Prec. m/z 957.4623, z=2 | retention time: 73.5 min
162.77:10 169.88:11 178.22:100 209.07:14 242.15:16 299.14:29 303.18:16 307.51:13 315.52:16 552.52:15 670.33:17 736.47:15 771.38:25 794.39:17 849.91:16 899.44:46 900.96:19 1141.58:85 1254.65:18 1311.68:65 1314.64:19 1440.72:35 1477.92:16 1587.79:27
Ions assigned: 303.18 y3+ | 670.33 y6+ | 771.38 y7+ | 899.44 y8+ | 1141.58 y9+ | 1254.65 y10+ | 1311.68 y11+ | 1440.72 y12+ | 1587.79 y13+ | 299.14 a2+
Putative IDs:
* YYFEGIK(gg)QTFGYGAR (confidence 0.99)
Formula: C90H124N22O25
Precursor error: -0.4 ppm
Explained intensity: 55%
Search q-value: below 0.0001
Organism: Homo sapiens
Neutral mass: 1912.910 Da

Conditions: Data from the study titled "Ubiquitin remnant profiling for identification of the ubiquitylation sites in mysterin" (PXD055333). The sample is from Homo sapiens. Digestion enzyme: trypsin. The measurements used Orbitrap Fusion Lumos as the mass spectrometer and HCD for fragmentation.